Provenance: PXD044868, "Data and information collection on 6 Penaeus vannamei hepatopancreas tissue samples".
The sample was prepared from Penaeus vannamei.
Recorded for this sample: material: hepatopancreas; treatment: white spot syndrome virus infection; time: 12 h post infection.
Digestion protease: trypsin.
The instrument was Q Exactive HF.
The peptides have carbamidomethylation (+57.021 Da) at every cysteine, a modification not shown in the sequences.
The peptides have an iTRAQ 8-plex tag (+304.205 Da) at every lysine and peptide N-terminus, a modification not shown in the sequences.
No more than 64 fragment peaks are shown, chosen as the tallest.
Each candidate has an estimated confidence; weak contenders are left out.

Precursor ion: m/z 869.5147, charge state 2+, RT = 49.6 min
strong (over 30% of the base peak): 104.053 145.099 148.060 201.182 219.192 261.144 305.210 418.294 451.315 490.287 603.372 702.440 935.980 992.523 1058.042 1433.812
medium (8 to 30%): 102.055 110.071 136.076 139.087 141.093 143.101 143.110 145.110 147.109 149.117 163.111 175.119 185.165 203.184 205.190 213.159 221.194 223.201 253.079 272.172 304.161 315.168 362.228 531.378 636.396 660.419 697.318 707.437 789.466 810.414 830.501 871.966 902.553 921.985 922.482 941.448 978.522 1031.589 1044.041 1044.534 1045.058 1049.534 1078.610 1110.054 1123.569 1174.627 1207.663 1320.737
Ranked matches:
  LLEELEAGQK [0.99]
Molecular formula: C63[13C]14H132N18[15N]2O24 | Precursor mass error: +0.8 ppm | Share of listed intensity explained: 21% | Backbone bonds with an ion: 8 of 9 | Taxon: Penaeus vannamei | Precursor neutral mass: 1737.015 Da | Residues the ladder does not order: G8-Q9
Marked peaks:
418.294 b1
451.315 y1
305.210 cleaved tag
531.378 b2
789.466 b4
707.437 y4
660.419 b3
1031.589 b6
636.396 y3
1320.737 y9
902.553 b5
102.055 immonium E
1207.663 y8
1078.610 y7